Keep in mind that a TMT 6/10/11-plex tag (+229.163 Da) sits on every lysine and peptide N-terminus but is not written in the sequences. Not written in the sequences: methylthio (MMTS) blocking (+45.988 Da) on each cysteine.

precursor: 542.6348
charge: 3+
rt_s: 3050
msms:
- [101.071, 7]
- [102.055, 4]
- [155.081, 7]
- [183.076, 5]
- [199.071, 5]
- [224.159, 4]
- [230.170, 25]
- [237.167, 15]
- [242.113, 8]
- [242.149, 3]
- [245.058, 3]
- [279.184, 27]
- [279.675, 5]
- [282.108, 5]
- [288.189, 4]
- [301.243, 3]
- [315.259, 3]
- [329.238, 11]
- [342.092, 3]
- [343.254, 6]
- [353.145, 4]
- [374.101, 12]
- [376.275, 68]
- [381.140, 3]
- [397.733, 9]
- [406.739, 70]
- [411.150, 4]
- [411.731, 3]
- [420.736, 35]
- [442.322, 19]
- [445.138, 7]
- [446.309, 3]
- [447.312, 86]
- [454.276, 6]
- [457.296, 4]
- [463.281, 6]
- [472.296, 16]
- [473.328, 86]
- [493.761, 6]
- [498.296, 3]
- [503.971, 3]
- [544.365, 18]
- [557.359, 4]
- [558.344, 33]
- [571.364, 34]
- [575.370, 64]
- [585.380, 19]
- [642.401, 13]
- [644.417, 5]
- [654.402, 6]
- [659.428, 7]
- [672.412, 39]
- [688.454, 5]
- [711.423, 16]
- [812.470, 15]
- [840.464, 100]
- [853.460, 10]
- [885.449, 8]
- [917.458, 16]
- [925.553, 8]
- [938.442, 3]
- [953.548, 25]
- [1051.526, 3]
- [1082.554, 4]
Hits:
* VIEAS(ph)EIQAK 99%
Modifications: phosphorylation on S5 | Chemical formula: C63[13C]8H123N14[15N]2O24P | Calculated mass: 1624.8843 Da | Observed mass: 1624.883 Da | Order not fixed by the main ion series: S5-E6
Ion assignments: {"101.071": "imm. Q", "102.055": "imm. E", "224.159": "y2^2", "230.170": "tag ion", "242.149": "internal IQ", "279.675": "y3-NH3^2", "288.189": "y3^2", "301.243": "a1", "329.238": "b1", "376.275": "y1", "442.322": "b2", "447.312": "y2", "557.359": "y3-H2O", "558.344": "y3-NH3", "571.364": "b3", "575.370": "y3", "642.401": "b4", "688.454": "y4", "711.423": "b5-H3PO4", "840.464": "b6-H3PO4", "938.442": "b6", "953.548": "b7-H3PO4", "1051.526": "b7"}

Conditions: Species of origin: Mus musculus. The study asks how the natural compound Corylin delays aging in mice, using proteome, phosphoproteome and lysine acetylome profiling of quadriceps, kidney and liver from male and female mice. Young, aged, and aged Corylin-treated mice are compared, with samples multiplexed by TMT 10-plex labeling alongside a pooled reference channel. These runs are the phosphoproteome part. Experimental condition: strain: C57BL/6J; material: quadriceps muscle; extract: TiO2 phosphopeptide enrichment (acetyl-lysine flow-through); sex: female; mixed groups: young, aged, aged + Corylin, pooled reference. Digestion protease: trypsin. MS instrument: Orbitrap Fusion Lumos.